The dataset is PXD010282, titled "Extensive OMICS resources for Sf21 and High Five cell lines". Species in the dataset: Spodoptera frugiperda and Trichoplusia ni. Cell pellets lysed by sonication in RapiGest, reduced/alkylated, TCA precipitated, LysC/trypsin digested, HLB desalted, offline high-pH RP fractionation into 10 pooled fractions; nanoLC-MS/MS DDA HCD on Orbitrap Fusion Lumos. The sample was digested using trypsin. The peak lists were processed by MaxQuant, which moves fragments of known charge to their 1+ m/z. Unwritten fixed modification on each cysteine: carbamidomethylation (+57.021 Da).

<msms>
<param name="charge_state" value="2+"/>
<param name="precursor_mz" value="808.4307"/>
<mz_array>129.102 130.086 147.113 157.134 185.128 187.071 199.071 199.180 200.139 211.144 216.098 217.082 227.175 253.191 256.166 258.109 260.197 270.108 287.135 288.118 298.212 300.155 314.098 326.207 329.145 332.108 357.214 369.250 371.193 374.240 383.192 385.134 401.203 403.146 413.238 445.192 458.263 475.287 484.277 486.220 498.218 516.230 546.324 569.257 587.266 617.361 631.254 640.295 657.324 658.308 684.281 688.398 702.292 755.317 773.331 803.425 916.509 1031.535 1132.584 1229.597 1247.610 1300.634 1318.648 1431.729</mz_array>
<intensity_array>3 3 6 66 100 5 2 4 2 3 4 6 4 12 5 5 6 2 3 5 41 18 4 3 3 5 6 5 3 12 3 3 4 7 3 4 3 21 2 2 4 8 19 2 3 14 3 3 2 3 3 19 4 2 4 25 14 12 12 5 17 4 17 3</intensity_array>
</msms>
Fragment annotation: y1 +K at 147.11, y2 +L at 260.20, y3 +N at 374.24, y4 +T at 475.29, y5 +A at 546.32, y6 +A at 617.36, y7 +A at 688.40, y8 +D at 803.43, y9 +I at 916.51, y10 +D at 1031.54, y11 +T at 1132.58, y12 +D at 1247.61, y13 +A at 1318.65, y14 +L at 1431.73, b2 +AL at 185.13, b3 +L at 298.21, b4 +A at 369.25, b5 +D at 484.28, y1-H2O at 129.10, y1-NH3 at 130.09, y3-NH3 at 357.21, y4-NH3 at 458.26, y12-H2O at 1229.60, y13-H2O at 1300.63, a2 at 157.13, int AD at 187.07, int DT-H2O at 199.07, int LL-CO at 199.18, int TN at 216.10, int DT at 217.08, int LL at 227.18, int DAA at 258.11, int ADT-H2O at 270.11, int ATN at 287.14, int ADT at 288.12, int LAD at 300.16, int DTD-H2O at 314.10, int DAAA at 329.15, int DTD at 332.11, int IDAA at 371.19, int LADT at 401.20, int ADTD at 403.15, int LLAD at 413.24, int DTDI at 445.19
ID: ALLADTDIDAAATNLK, very strong, 99%
Calculated mass: 1614.8465 Da
Precursor mass error: +0.2 ppm
Matched intensity: 88%
Bond coverage: 14 of 15
Observed mass: 1614.847 Da